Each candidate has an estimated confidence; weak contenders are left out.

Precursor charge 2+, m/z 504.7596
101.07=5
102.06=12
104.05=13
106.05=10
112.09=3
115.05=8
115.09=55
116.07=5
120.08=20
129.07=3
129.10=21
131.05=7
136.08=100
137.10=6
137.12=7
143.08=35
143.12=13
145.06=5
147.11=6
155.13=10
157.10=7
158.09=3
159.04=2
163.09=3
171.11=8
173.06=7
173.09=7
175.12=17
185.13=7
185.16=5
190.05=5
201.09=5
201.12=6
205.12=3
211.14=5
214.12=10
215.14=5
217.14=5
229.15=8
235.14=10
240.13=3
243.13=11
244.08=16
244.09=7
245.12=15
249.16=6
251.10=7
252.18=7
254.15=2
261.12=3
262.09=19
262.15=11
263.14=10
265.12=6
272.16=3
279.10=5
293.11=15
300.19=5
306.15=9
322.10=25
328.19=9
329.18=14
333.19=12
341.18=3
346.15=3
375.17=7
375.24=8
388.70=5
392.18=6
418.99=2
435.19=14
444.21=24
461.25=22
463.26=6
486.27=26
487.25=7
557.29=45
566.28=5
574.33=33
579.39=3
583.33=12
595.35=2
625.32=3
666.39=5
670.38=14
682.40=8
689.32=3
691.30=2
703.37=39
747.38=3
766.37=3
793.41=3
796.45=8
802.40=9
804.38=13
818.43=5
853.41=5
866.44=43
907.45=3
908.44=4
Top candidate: (+43.01)-VYELQASR (0.99)
Monoisotopic mass: 1007.5036 Da; From protein: Eukaryotic translation initiation factor 3 subunit L (EIF3L, Q9Y262); Precursor neutral mass: 1007.505 Da
Ions assigned:
101.07  Imm-Q
102.06  Imm-E
112.09  Imm-R-NH3
115.09  a1
136.08  Imm-Y
143.08  b1
158.09  y1-NH3
175.12  y1
245.12  y2-NH3
262.15  y2
306.15  b2
333.19  y3
435.19  b3
461.25  y4
574.33  y5
703.37  y6
866.44  y7

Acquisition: The specimen is from Homo sapiens. Recorded for this sample: material: cells; strain: 143B.TK- and its rho0 derivative (mixed); method: SILAC labelling, Q Exactive; silac mix: rho0 cells versus parental 143B.TK- cells. Peptides were produced with trypsin as the protease. Fragmentation by HCD.